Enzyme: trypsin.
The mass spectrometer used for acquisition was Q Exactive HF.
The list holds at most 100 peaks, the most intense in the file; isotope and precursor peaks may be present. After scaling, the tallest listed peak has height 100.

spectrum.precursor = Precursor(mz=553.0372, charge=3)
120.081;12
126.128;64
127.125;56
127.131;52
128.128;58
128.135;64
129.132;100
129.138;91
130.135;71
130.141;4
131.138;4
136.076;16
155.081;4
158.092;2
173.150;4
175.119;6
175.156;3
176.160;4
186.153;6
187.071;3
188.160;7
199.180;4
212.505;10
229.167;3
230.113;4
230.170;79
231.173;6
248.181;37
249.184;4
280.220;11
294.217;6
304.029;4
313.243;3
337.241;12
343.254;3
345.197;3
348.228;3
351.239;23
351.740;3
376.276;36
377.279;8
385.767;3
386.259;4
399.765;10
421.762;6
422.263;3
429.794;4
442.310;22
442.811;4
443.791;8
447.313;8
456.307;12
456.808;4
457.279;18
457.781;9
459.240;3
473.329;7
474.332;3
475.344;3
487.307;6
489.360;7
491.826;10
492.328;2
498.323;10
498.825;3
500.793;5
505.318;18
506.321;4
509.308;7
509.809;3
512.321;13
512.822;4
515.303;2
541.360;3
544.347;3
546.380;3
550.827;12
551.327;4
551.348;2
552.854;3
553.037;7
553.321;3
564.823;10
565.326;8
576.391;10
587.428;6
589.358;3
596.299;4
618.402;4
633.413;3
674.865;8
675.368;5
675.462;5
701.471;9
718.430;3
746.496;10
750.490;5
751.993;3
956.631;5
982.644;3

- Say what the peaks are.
  y2 489.360, y3 576.391, y4 675.462, y5 746.496, y7 956.631, b1 587.428, b1(2+) 294.217, b2 701.471, b2(2+) 351.239, b3(2+) 399.765, b4(2+) 456.307, b5 982.644, b5(2+) 491.826, b6(2+) 541.360, prec(3+) 553.037, whole tag 230.170, tag reporter 126.128, tag reporter 127.125, tag reporter 127.131, tag reporter 128.128, tag reporter 128.135, tag reporter 129.132, tag reporter 129.138, tag reporter 130.135, tag reporter 130.141, tag reporter 131.138, whole tag isotope 231.173, b2(2+) isotope 351.740, b4(2+) isotope 456.808, b5(2+) isotope 492.328

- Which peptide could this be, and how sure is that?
  (tmt)-K(tmt)NPLAVSK(tmt)I, probability 99%

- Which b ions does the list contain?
  b1, b2, b3, b4, b5 and b6.